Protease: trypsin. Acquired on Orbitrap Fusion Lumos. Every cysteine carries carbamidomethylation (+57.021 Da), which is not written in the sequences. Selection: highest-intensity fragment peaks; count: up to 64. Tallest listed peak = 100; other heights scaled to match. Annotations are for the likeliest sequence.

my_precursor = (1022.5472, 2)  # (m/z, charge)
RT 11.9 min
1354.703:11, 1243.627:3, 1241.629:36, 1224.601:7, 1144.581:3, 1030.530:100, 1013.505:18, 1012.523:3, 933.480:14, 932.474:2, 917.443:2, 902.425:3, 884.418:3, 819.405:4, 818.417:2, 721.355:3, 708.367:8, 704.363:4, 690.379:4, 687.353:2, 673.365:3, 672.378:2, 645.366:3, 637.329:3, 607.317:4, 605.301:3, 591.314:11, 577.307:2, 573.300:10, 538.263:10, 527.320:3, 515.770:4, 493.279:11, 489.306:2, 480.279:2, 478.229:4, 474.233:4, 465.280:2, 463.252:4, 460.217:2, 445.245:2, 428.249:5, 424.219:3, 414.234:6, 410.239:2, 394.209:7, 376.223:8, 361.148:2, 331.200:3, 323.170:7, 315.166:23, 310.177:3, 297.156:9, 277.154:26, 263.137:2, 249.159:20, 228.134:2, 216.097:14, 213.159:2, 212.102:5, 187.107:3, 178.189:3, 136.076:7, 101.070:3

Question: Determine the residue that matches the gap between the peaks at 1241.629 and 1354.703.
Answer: Observed difference: 113.074. Matching residue: leucine or isoleucine (L/I). Residue mass: 113.084.

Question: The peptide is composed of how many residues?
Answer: Length: 18 residues.

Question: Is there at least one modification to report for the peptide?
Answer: No, there is none to report.

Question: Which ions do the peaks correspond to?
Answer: {"1030.530": "y9", "1241.629": "y11", "277.154": "b2", "315.166": "int. VSQ", "249.159": "a2", "1013.505": "y9-NH3", "216.097": "int. SQ", "933.480": "y8", "1354.703": "y12", "493.279": "int. PPQAV", "591.314": "b5", "573.300": "b5-H2O", "538.263": "y4", "297.156": "int. PQA", "708.367": "y6", "376.223": "b3", "1224.601": "y11-NH3", "136.076": "imm(Y)", "323.170": "int. PPQ", "394.209": "int. PPQA", "414.234": "int. VSQV", "428.249": "int. IVSQ", "212.102": "int. PN", "690.379": "b6", "607.317": "int. PPQAVN", "819.405": "y7-NH3", "463.252": "b4", "515.770": "y9^2", "101.070": "imm(Q)", "637.329": "y5", "187.107": "int. VS", "1144.581": "y10", "310.177": "y2", "424.219": "y3", "605.301": "int. PNPPQA", "445.245": "b4-H2O", "213.159": "int. IV", "228.134": "int. QV", "672.378": "b6-H2O"}

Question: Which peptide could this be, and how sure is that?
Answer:
- YIVSQVLPNPPQAVNNYK	99%

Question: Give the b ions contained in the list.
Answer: b2, b3, b4, b5 and b6.